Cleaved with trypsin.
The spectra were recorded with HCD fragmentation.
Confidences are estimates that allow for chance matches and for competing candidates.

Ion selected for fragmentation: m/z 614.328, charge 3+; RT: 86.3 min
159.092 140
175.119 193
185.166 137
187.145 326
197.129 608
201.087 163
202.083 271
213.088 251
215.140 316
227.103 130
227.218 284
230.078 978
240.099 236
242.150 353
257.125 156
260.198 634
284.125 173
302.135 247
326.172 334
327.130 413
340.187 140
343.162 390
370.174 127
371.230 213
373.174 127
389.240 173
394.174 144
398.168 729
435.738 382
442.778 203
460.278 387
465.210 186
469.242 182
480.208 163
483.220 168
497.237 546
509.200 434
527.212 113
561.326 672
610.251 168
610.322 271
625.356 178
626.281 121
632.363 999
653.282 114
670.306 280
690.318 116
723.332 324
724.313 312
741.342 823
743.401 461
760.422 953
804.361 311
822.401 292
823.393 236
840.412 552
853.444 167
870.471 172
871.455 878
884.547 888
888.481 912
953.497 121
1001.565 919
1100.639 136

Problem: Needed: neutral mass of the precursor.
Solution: The m/z less the proton mass (1.00728), all multiplied by 3, is 1839.962 Da.

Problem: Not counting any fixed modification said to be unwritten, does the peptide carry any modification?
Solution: None to report.

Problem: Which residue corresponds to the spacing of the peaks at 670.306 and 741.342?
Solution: The spacing of 71.036 matches alanine (A), whose residue mass is 71.037.

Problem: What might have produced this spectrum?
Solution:
1. LTEPDNAVIQQATAELK: very high

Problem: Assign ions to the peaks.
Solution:
  187.145 a2
  197.129 b2-H2O
  201.087 internal-AE
  202.083 internal-DN-CO
  213.088 internal-PD
  215.140 b2
  227.103 internal-EP
  230.078 internal-DN
  242.150 internal-IQ
  257.125 internal-QQ
  260.198 y2
  284.125 internal-TAE-H2O
  302.135 internal-TAE
  326.172 b3-H2O
  327.130 internal-PDN
  371.230 y3-H2O
  373.174 internal-ATAE
  389.240 y3
  398.168 internal-PDNA
  435.738 y8-H2O++
  460.278 y4
  497.237 internal-PDNAV
  561.326 y5
  610.322 internal-PDNAVI
  632.363 y6
  653.282 b6-NH3
  670.306 b6
  723.332 b7-H2O
  724.313 b7-NH3
  741.342 b7
  743.401 y7-NH3
  760.422 y7
  822.401 b8-H2O
  823.393 b8-NH3
  840.412 b8
  870.471 y8-H2O
  871.455 y8-NH3
  888.481 y8
  953.497 b9
  1001.565 y9
  1100.639 y10

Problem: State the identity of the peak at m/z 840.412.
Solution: m/z 840.412 is assigned as b8, that is, the first 8 residues (LTEPDNAV), charge 1+.

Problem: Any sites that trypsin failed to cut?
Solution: No missed sites.

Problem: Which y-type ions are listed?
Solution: y2, y3, y4, y5, y6, y7, y8, y9 and y10.